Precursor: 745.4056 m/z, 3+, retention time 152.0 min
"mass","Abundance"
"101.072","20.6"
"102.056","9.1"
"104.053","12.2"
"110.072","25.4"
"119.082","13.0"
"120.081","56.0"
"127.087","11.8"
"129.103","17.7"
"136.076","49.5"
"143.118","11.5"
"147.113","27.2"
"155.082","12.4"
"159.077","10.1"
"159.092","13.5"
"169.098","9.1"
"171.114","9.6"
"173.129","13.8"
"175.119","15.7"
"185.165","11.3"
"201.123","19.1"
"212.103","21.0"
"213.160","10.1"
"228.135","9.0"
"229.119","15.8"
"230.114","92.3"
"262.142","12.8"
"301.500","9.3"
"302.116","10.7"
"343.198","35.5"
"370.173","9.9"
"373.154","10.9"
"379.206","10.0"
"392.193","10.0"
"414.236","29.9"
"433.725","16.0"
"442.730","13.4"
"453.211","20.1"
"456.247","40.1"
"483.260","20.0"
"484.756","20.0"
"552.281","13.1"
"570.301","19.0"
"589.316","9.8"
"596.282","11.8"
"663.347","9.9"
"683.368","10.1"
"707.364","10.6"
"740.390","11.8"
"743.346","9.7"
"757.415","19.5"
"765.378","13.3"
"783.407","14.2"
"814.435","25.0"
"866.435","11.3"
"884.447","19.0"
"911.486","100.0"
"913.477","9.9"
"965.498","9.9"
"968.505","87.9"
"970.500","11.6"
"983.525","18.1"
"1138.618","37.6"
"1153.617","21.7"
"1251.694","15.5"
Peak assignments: y1 +K = 147.11, y2 +D = 262.14, y5 +DVI = 589.32, y7 +PA = 757.42, y7²⁺ = 379.21, y8 +G = 814.44, y9 +P = 911.49, y9²⁺ = 456.25, y10 +G = 968.51, y10²⁺ = 484.76, y12 +GI = 1138.62, y13 +L = 1251.69, b2 +TQ = 230.11, b3 +I = 343.20, b4 +A = 414.24, b8 = 783.41, b9 +T = 884.45, b10 +V = 983.53, b12 +LG = 1153.62, y1-H2O = 129.10, y7-NH3 = 740.39, b2-H2O = 212.10, b8-H2O = 765.38, b9-H2O = 866.44, b10-H2O = 965.50, internal-PG-CO = 127.09, internal-LG-CO = 143.12, internal-PG = 155.08, internal-AP = 169.10, internal-LG = 171.11, internal-TV-CO = 173.13, internal-VL-CO = 185.17, internal-TV = 201.12, internal-VL = 213.16, internal-GIG = 228.14, internal-ID = 229.12, internal-PGSQ = 370.17, imm(Q) = 101.07
Rank 1: TQIAPGSQTVLGIGPGPADVIDK - confident, 99%
Monoisotopic mass: 2233.1954 Da | Precursor error: -0.2 ppm | Intensity explained: 68% | Cleavages seen: 15 of 22 | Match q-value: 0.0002 | Protein match: Peptidyl-tRNA hydrolase 2, mitochondrial (PTRH2, E1BWS4) | Residues: 141-163 | Precursor neutral mass: 2233.195 Da

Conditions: Experimental condition: organism: Gallus gallus; fraction: high-pH fraction 7. The digesting enzyme was trypsin. Peptides were fragmented with HCD and the spectra were recorded on Q Exactive.